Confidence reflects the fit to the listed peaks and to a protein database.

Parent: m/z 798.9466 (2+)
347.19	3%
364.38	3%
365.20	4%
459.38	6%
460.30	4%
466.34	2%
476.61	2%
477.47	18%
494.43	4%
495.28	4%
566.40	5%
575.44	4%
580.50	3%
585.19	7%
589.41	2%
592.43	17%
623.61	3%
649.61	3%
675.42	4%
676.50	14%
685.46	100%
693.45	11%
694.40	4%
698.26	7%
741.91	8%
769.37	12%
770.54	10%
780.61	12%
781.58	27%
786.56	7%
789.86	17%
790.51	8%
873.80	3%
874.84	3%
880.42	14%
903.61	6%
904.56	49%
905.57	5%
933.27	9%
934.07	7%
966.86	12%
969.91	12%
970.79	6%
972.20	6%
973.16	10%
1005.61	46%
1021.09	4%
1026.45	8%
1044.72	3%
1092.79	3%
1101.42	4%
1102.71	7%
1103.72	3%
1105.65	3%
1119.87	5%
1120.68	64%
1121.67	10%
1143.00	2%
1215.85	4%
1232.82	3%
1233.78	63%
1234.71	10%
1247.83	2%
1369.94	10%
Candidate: NIK[+8.0142]LDTPLQAYFR[+10.0083]
Certainty: 0.99
Modified residues: a heavy SILAC label on K3 and a heavy SILAC label on R13
Molecular formula: C61[13C]12H115N13[15N]6O20
Theoretical neutral mass: 1595.8790 Da
Precursor error: -0.2 ppm
Explained intensity: 65%
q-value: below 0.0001
Protein's organism: Staphylococcus aureus
Observed mass: 1595.879 Da
Annotated peaks:
ion	m/z
y11++	685.46
y9	1120.68
y10	1233.78
y7	904.56
y8	1005.61
b4	477.47
precursor-H2O++	789.86
b5	592.43
b6	693.45
y10 M+1	1234.71
y11	1369.94
y9 M+1	1121.67
y12++	741.91
b8	903.61
b4-H2O	459.38
y7 M+1	905.57
y4	566.40
y3	495.28
y10-H2O	1215.85
y5	694.40
b5-NH3	575.44
b6-H2O	675.42
b3-NH3	347.19
b3	364.38
b11-H2O	1247.83

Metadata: The sample was prepared from Staphylococcus aureus subsp. aureus str. Newman. Conditions of this sample: strain: Newman; material: cells; medium: chemically defined medium without methionine; treatment: methionine addition after methionine deprivation; dose: 10 mM methionine. Peptides were generated by digestion with trypsin. Fragment masses are of low resolution, good to about 0.5 m/z.